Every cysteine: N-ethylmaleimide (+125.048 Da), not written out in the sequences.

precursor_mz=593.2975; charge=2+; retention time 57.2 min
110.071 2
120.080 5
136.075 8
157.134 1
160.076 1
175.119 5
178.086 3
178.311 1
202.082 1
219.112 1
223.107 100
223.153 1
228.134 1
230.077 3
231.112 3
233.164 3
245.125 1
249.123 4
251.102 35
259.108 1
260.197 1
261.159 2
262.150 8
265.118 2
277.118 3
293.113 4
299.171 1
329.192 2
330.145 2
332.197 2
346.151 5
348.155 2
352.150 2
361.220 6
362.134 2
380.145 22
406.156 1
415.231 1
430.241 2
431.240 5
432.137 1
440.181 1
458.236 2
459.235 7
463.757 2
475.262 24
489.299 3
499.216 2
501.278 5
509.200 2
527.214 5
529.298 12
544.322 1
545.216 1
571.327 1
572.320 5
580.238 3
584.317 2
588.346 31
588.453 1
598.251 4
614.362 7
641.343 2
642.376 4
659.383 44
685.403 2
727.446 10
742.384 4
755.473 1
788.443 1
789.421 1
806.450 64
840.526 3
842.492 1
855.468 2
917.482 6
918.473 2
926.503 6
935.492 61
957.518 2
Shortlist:
* SYEFALNVSR - confident
Mods: none
Molecular formula: C53H80N14O17
Precursor error: -1.8 ppm
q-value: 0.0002
Order taken from the database: S1-Y2
Peak annotations: 120.080 (F immonium), 136.075 (Y immonium), 175.119 (y1), 219.112 (internal-FA), 223.107 (a2), 228.134 (internal-LN), 245.125 (y2-NH3), 249.123 (internal-EF-CO), 251.102 (b2), 259.108 (internal-EF-H2O), 262.150 (y2), 265.118 (internal-YE-CO), 277.118 (internal-EF), 293.113 (internal-YE), 299.171 (internal-ALN), 330.145 (internal-EFA-H2O), 332.197 (internal-FAL), 348.155 (internal-EFA), 352.150 (a3), 361.220 (y3), 362.134 (b3-H2O), 380.145 (b3), 440.181 (internal-YEF), 458.236 (y4-NH3), 475.262 (y4), 499.216 (a4), 509.200 (b4-H2O), 527.214 (b4), 580.238 (b5-H2O), 588.346 (y5), 598.251 (b5), 659.383 (y6), 788.443 (y7-H2O), 789.421 (y7-NH3), 806.450 (y7), 917.482 (y8-H2O), 918.473 (y8-NH3), 935.492 (y8)

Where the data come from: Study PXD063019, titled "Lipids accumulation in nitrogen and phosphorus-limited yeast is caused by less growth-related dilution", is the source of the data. The study covers Yarrowia lipolytica and Rhodotorula toruloides. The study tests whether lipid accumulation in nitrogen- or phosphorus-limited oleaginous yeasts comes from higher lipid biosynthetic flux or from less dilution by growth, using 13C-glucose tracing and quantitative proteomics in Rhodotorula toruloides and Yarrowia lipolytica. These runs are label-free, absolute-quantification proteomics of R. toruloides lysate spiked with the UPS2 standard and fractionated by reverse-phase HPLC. Sample conditions: strain: IFO0880; material: cells; method: label-free data-dependent acquisition, Orbitrap Fusion Lumos. Enzymatic digestion was performed using trypsin. Spectra were acquired by HCD fragmentation.